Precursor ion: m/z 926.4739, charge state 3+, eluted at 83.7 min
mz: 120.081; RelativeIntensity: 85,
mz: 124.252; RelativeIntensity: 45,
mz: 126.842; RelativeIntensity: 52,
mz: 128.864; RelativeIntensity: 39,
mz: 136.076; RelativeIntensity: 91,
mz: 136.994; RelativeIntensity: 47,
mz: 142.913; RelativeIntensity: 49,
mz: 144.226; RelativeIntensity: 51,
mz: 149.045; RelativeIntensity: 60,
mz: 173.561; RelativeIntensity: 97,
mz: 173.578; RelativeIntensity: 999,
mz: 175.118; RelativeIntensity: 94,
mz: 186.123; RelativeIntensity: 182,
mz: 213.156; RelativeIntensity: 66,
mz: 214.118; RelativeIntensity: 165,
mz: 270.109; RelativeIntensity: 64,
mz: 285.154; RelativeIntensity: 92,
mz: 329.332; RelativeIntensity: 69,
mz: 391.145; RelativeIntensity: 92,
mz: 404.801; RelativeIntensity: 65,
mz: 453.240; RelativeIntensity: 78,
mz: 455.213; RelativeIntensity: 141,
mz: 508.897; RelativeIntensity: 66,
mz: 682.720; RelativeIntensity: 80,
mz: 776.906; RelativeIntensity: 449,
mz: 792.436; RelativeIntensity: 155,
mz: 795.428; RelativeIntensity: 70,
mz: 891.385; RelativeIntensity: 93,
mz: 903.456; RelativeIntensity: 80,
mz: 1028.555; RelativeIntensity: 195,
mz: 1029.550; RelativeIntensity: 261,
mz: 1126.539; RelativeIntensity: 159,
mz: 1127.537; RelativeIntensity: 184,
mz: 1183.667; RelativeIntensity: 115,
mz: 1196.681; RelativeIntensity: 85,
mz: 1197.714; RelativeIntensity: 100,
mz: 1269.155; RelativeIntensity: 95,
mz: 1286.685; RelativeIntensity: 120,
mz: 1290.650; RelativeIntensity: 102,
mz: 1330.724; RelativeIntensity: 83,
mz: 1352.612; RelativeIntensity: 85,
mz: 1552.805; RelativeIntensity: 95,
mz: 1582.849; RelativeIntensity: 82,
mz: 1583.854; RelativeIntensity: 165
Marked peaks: 136.076 imm. Y, 186.123 a2+, 214.118 b2+, 285.154 b3+, 453.240 b5-H2O+, 792.436 y15++, 795.428 y7+, 1029.550 y9+, 1286.685 y12+, 1583.854 y15+
Plausible peptides:
#1 NVASVC[Methylthio]LQIGYPTVASVPHSIIN[Deamidated]GYK, 50%
Neutral mass: 2776.400 Da

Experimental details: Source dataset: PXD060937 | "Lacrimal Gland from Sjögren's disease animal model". The biological source of the sample is Mus musculus. Experimental condition: material: lacrimal gland; strain: BALB/c; health: healthy control; time: 38 weeks of age; extract: urea lysate, S-Trap tryptic digest. Digest: trypsin. MS2 spectra: HCD, acquired on Orbitrap Fusion ETD.